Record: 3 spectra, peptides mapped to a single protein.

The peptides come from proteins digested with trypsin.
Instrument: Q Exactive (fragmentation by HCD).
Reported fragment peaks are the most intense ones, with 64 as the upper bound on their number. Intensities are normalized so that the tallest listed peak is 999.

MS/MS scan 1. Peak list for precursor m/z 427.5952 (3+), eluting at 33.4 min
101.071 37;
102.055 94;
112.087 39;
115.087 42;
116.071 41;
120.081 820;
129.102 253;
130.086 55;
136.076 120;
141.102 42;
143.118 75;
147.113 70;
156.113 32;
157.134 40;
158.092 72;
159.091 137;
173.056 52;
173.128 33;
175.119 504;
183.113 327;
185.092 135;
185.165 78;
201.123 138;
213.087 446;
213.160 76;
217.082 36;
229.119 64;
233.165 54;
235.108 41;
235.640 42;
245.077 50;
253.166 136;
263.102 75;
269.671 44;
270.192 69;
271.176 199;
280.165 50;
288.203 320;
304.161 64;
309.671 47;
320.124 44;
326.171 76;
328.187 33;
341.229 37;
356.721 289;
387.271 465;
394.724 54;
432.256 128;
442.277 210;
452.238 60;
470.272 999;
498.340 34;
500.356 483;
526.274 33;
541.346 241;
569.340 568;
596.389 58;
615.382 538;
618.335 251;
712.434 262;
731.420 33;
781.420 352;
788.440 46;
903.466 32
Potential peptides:
- LRAEVPDIVLR 99%
Labelled peaks: 102.055 Imm-E, 112.087 Imm-R-NH3, 158.092 y1-NH3, 175.119 y1, 185.092 int. PD-CO, 185.165 int. IV-CO, 213.087 int. PD, 213.160 int. IV, 235.640 b4^2+, 253.166 b2-NH3, 270.192 b2, 271.176 y2-NH3, 288.203 y2, 326.171 int. EVP, 328.187 int. DIV, 341.229 b3, 356.721 y6^2+, 387.271 y3, 442.277 a4, 470.272 b4, 500.356 y4, 541.346 a5, 569.340 b5, 615.382 y5, 712.434 y6, 781.420 b7
Looks chimeric with: EVFDGIWKER (3+, m/z 426.89): 229.119 b2, 304.161 y2, 432.256 y3, 618.335 y4, 731.420 y5, 788.440 y6, 903.466 y7

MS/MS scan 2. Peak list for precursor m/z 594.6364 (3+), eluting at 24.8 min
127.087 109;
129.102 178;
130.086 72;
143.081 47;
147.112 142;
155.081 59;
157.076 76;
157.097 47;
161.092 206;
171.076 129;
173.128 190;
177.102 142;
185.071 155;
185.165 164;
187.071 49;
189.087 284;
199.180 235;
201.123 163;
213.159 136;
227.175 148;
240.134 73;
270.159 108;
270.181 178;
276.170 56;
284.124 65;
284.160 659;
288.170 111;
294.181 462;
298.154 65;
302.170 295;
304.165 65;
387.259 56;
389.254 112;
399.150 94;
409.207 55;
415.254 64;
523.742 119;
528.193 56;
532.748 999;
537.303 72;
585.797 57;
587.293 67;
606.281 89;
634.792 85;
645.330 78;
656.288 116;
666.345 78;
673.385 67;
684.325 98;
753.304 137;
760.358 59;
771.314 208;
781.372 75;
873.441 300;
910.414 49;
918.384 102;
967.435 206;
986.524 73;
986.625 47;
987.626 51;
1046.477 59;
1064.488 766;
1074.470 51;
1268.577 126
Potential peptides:
- TSLIVGFPGEDEKDFK 99%
Labelled peaks: 127.087 int. PG-CO, 129.102 y1-H2O, 130.086 y1-NH3, 147.112 y1, 155.081 int. PG, 157.097 int. VG, 161.092 a2, 171.076 b2-H2O, 173.128 int. SL-CO, 185.165 int. IV-CO, 187.071 int. GE, 189.087 b2, 199.180 int. LI-CO, 201.123 int. SL, 213.159 int. IV, 227.175 int. LI, 270.181 int. IVG, 276.170 y2-H2O, 284.124 int. PGE, 284.160 b3-H2O, 294.181 y2, 302.170 b3, 304.165 int. VGF, 387.259 a4, 399.150 int. PGED, 409.207 y3, 415.254 b4, 523.742 y9-H2O^2+, 528.193 int. PGEDE, 532.748 y9^2+, 537.303 y4, 606.281 y10^2+, 634.792 y11^2+, 656.288 int. PGEDEK, 666.345 y5, 684.325 y12^2+, 781.372 y6, 910.414 y7, 967.435 y8, 1046.477 y9-H2O, 1064.488 y9, 1268.577 y11

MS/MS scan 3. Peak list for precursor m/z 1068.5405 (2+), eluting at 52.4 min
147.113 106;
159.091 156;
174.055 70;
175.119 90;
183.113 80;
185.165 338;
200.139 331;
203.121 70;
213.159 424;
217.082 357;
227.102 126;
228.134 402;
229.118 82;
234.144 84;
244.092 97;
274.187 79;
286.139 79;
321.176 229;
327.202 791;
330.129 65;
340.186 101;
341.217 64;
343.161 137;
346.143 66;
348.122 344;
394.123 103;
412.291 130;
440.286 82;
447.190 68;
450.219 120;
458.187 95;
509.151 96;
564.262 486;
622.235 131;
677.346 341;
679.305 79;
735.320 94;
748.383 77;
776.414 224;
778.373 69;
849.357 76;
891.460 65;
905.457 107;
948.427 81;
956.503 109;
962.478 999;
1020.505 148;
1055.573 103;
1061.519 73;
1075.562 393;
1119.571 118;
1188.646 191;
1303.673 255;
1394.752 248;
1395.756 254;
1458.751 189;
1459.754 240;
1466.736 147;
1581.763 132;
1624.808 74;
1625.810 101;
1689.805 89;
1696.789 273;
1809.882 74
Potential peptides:
- VLNIDDYDLIGEVINESSK 99%
Labelled peaks: 147.113 y1, 185.165 a2, 200.139 int. LN-CO, 213.159 b2, 228.134 int. LN, 229.118 int. ID, 234.144 y2, 244.092 int. NE, 286.139 int. GEV, 321.176 y3, 327.202 b3, 341.217 int. LNI, 343.161 int. NID, 394.123 int. DDY, 412.291 a4, 440.286 b4, 450.219 y4, 458.187 int. NIDD, 509.151 int. DDYD, 564.262 y5, 677.346 y6, 776.414 y7, 905.457 y8, 948.427 b8, 962.478 y9, 1061.519 b9, 1075.562 y10, 1188.646 y11, 1303.673 y12, 1466.736 y13, 1581.763 y14, 1696.789 y15, 1809.882 y16
Looks chimeric with: TDMVDDPELVELVEM(+15.99)EVR (2+, m/z 1068.00): 175.119 y1, 217.082 b2, 274.187 y2, 348.122 b3, 447.190 b4, 679.305 y5, 778.373 y6, 891.460 y7, 1020.505 y8, 1119.571 y9, 1458.751 y12

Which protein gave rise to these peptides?
Ribosomal protein uS12 methylthiotransferase RimO (rimO, A3DDZ7, Acetivibrio thermocellus).

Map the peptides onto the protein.
LRAEVPDIVLR (296-306), TSLIVGFPGEDEKDFK (307-322), VLNIDDYDLIGEVINESSK (435-453).

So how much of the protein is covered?
Coverage 10% (46/453 residues).